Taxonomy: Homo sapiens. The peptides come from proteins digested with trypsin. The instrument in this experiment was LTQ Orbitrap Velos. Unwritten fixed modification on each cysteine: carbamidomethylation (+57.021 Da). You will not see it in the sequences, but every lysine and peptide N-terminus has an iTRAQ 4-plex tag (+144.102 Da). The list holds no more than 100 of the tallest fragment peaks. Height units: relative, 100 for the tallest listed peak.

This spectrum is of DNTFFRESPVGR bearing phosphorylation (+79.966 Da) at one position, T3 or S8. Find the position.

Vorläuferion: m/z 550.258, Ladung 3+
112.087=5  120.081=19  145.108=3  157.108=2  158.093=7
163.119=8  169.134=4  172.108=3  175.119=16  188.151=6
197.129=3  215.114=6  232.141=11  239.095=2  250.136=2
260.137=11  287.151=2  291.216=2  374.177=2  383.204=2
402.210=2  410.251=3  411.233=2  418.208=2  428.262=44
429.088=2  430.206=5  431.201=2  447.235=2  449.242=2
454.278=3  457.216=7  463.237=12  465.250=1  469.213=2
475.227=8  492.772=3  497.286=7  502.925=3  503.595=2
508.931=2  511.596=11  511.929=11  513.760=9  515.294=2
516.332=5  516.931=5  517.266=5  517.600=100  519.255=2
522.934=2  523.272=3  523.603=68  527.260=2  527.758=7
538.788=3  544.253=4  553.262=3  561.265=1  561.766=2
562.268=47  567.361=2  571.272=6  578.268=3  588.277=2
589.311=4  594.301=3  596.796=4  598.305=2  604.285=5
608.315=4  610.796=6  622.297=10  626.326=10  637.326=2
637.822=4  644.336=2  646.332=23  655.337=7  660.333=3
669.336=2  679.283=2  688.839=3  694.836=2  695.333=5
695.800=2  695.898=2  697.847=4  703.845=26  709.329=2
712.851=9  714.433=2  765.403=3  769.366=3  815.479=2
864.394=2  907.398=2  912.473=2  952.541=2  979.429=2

ion(s): b6++ at 463.237, b3 at 475.227 and b4 at 622.297 | fits: S8 | does not fit: T3. Site assignment: S8 (DNTFFRES(+79.97)PVGR).

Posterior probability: 0.99
Fragment ions: 112.09 -> immonium R-NH3, 120.08 -> immonium F, 145.11 -> tag ion, 157.11 -> y1-H2O, 158.09 -> y1-NH3, 169.13 -> internal PV-CO, 175.12 -> y1, 197.13 -> internal PV, 215.11 -> y2-NH3, 232.14 -> y2, 260.14 -> b1, 374.18 -> b2, 410.25 -> y4-H2O, 411.23 -> y4-NH3, 428.26 -> y4, 447.24 -> a3, 457.22 -> b3-H2O, 463.24 -> b6++, 465.25 -> y8-H3PO4++, 475.23 -> b3, 497.29 -> y5-H3PO4, 517.60 -> parent-H3PO4+++, 527.76 -> b7++, 538.79 -> y9-H3PO4++, 544.25 -> parent-H2O+++, 562.27 -> b8-H3PO4++, 589.31 -> y10-H3PO4++, 594.30 -> a4, 604.29 -> b4-H2O, 610.80 -> b9-H3PO4++, 622.30 -> b4, 626.33 -> y6-H3PO4, 646.33 -> y11-H3PO4++, 660.33 -> b10-H3PO4++, 688.84 -> b11-H3PO4++, 769.37 -> b5